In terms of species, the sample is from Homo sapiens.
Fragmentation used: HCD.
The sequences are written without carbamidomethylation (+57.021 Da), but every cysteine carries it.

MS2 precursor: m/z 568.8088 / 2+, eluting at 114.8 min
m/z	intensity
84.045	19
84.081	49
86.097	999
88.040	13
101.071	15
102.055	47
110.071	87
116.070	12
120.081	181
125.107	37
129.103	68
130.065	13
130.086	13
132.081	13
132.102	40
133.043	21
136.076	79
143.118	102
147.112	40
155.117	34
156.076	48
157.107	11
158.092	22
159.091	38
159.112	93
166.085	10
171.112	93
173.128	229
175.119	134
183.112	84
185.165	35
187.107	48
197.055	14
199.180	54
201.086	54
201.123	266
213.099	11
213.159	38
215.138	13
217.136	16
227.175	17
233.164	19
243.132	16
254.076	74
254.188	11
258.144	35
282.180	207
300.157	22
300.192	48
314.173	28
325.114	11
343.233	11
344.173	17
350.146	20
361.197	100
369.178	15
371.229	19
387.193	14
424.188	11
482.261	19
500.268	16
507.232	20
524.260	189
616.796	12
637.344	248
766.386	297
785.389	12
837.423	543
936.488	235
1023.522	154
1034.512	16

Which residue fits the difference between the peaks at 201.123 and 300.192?
Gap of 99.069 observed, consistent with residue mass 99.068 for valine (V).

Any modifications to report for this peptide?
No, there is none to report.

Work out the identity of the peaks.
immonium L/I: 86.097
y6: 837.423
y5: 766.386
b2: 201.123
y4: 637.344
y7: 936.488
a2: 173.128
b3-18: 282.180
y3: 524.260
y8: 1023.522
y1: 175.119
int. VA-28: 143.118
y2: 361.197
int. VA: 171.112
int. SV-28: 159.112
b2-18: 183.112
immonium Y: 136.076
int. AE: 201.086
int. SV: 187.107
b3: 300.192
immonium E: 102.055
immonium W: 159.091
int. SVA: 258.144
int. AEL: 314.173
int. VAE: 300.157
y1-17: 158.092
int. YW: 350.146
y3-17: 507.232
b5-18: 482.261
b4: 371.229
immonium E-18: 84.045
y2-17: 344.173
int. EL: 243.132
b5: 500.268
int. EL-28: 215.138
y1-18: 157.107
a4: 343.233

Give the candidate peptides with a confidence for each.
LSVAELYWR
Assignment confidence: 0.99

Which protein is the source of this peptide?
Anaphase-promoting complex subunit 5 (ANAPC5, Q9UJX4), residues 585 to 593.

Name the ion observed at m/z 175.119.
At m/z 175.119: y1, corresponding to the last residue (R), charge 1+.